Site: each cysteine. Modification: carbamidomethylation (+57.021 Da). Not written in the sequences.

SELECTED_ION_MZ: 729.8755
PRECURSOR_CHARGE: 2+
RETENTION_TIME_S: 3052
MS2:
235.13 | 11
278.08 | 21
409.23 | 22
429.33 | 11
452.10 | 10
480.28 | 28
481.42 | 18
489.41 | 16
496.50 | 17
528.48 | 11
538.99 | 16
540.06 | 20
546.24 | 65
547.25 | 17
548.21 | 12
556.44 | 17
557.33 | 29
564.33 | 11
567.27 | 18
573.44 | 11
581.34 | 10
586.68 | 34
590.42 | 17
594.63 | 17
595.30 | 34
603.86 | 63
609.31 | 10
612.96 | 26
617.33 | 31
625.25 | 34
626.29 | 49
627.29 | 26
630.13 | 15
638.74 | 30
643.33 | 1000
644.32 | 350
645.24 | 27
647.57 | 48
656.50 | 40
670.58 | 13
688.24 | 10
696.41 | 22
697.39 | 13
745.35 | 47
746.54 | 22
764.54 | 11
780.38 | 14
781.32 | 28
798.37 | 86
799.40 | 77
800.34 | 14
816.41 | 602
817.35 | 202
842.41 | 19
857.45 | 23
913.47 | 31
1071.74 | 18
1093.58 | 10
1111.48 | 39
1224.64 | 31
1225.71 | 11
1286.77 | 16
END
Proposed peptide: TASKTQQAPPTLSE 0.99
Modified residues: none | Elemental formula: C61H103N17O24 | Calculated mass: 1457.7362 Da | Error: +0.2 ppm | Share of listed intensity explained: 75% | Backbone bonds with an ion: 6 of 13 | Protein: Ribosome-associated protein oga1 (oga1, O42914) | Neutral mass: 1457.736 Da | Order taken from the database: T1-Q6, P10-T11, S13-E14
Assignments: 235.13 -> y2+ | 546.24 -> y5+ | 547.25 -> y5+ isotope | 612.96 -> b12++ | 617.33 -> b6+ | 625.25 -> y6-H2O+ | 626.29 -> y6-NH3+ | 627.29 -> y6-NH3+ isotope | 643.33 -> y6+ | 644.32 -> y6+ isotope | 696.41 -> y7-H2O+ | 697.39 -> y7-H2O+ isotope | 745.35 -> b7+ | 746.54 -> b7+ isotope | 798.37 -> b8-H2O+ | 816.41 -> b8+ | 817.35 -> b8+ isotope | 913.47 -> b9+ | 1111.48 -> b11+ | 1224.64 -> b12+ | 1225.71 -> b12+ isotope

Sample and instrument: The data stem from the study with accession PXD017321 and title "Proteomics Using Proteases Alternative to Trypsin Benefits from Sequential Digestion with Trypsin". The sample was obtained from Schizosaccharomyces pombe OY26. Sample conditions: strain: oy26; material: whole cell lysate; extract: in-gel digest with GluC. For digestion, Glu-C was used. Tandem mass spectra were obtained on LTQ Orbitrap Elite by means of CID fragmentation. Expect fragment mass errors of up to 0.5 m/z.